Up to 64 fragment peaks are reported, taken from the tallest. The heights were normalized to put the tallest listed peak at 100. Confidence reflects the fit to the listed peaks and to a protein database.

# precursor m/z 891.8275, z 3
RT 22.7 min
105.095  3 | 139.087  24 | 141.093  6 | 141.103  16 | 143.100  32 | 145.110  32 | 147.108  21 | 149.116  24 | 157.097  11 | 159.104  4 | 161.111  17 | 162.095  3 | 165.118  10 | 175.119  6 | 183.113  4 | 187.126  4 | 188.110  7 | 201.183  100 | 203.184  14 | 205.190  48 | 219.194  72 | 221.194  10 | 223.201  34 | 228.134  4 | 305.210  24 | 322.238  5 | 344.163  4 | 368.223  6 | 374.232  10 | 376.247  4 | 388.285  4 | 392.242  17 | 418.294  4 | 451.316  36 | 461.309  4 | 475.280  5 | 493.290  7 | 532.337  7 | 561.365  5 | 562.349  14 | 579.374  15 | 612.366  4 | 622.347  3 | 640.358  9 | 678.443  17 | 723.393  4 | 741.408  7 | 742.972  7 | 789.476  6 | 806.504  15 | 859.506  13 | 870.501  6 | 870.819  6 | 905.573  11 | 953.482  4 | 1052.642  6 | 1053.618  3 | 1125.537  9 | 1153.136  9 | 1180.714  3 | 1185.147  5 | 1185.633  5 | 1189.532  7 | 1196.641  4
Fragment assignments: y1 451.316 | y2 579.374 | y3 678.443 | y4 806.504 | y5 905.573 | y6 1052.642 | y7(2+) 742.972 | b1 392.242 | b2 493.290 | b3 640.358 | b4 741.408 | b8 1189.532 | y2-H2O 561.365 | y2-NH3 562.349 | y4-NH3 789.476 | b2-H2O 475.280 | b3-H2O 622.347 | b4-H2O 723.393 | b6-CH4SO 953.482 | b8-CH4SO 1125.537 | a3 612.366 | cleaved tag 305.210
Proposed peptide: (itraq8)-STFTM(ox)EGDK(itraq8)FVQVQK(itraq8) (confidence 99%)
Modifications: an iTRAQ 8-plex tag on the N-terminus, oxidation on M5, an iTRAQ 8-plex tag on K9 and an iTRAQ 8-plex tag on K15
Formula: C98[13C]21H193N28[15N]3O35S
Calculated monoisotopic mass: 2672.4612 Da
Matched intensity: 28%
Protein match: Cellular retinoic acid-binding protein 1 (A0A3Q1FVP0)
Protein's organism: Acanthochromis polyacanthus
Order not shown by the fragments: M5-D8

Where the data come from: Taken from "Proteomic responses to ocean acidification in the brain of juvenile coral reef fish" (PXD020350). Organism(s): Acanthochromis polyacanthus. Recorded for this sample: material: whole brain; time: juvenile, 5 weeks old; extract: protein, tryptic peptides, SCX fractionated; mixed channels: control and elevated CO2 (short-term, long-term, inter-generational) for sensitive and tolerant parental phenotypes. The proteins underwent trypsin digestion. Spectrometer: Q Exactive HF.